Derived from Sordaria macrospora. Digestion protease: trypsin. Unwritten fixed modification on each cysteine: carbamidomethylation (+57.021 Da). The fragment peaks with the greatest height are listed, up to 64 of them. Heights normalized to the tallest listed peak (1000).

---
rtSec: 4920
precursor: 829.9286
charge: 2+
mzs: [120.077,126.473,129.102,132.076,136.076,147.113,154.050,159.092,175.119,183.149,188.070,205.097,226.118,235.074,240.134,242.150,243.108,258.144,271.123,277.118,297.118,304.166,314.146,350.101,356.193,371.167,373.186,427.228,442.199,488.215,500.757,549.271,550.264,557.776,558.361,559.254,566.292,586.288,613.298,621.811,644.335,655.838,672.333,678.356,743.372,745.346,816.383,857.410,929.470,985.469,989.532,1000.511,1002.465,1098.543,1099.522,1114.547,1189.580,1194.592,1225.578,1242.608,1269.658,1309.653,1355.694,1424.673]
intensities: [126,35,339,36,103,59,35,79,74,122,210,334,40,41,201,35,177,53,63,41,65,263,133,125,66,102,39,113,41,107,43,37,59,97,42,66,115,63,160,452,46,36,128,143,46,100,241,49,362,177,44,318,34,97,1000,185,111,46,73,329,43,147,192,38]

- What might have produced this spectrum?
  1) KEPGFADAIANQLVW, high, 99%

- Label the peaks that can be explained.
  159.092 imm W; 205.097 y1; 240.134 b2-18; 242.150 int. QL; 243.108 int. NQ; 258.144 b2; 304.166 y2; 314.146 int. ANQ; 356.193 int. NQL; 373.186 b7^2; 427.228 int. IANQ; 488.215 int. PGFAD; 500.757 b10^2; 549.271 b11-17^2; 557.776 b11^2; 559.254 int. PGFADA; 613.298 b6-17; 621.811 b12^2; 678.356 b13^2; 745.346 b7; 816.383 b8; 929.470 b9; 1000.511 b10; 1114.547 b11; 1225.578 b12-17; 1242.608 b12; 1355.694 b13

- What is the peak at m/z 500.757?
  m/z 500.757 = b10^2; the first 10 residues (KEPGFADAIA), charge 2+.

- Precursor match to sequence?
  From the calculated m/z, 829.9305, an error of -2.3 ppm follows.